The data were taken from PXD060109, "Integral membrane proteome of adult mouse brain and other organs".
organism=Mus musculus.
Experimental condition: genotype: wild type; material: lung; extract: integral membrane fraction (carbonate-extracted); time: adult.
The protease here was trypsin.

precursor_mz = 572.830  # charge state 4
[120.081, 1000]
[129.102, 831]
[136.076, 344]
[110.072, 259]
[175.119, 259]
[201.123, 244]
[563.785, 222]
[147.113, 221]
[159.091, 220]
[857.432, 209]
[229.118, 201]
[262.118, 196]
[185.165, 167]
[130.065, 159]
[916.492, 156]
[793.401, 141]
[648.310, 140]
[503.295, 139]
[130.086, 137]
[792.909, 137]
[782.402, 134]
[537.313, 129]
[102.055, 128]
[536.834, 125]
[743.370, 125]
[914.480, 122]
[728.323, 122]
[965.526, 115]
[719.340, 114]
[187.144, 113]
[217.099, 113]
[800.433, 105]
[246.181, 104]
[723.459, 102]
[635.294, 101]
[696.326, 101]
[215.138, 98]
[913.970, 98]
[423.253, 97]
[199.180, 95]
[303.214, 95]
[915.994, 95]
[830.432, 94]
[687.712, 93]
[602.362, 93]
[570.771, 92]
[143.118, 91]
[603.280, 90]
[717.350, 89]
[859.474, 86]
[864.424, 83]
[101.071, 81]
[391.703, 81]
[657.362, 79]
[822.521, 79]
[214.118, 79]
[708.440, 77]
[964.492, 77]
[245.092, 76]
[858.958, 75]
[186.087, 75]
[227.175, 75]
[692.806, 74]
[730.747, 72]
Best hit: VKLERPVIHIDQ(deam)TGENVIVK (0.70) / VKLERPVIHIDQTGEN(deam)VIVK (0.25)
Too few site-determining ions to place the modification firmly.
From protein: Amine oxidase [flavin-containing] B (Maob, Q8BW75) | Taxon: Mus musculus
Identified fragments, assuming the first: 102.055 -> immonium E; 110.072 -> immonium H; 129.102 -> y1-H2O; 130.086 -> y1-NH3; 147.113 -> y1; 246.181 -> y2; 536.834 -> b9^2; 687.712 -> y18^3; 723.459 -> b6; 822.521 -> b7; 858.958 -> b15^2; 859.474 -> y8; 915.994 -> b16^2; 916.492 -> b16^2 13C; 965.526 -> b17^2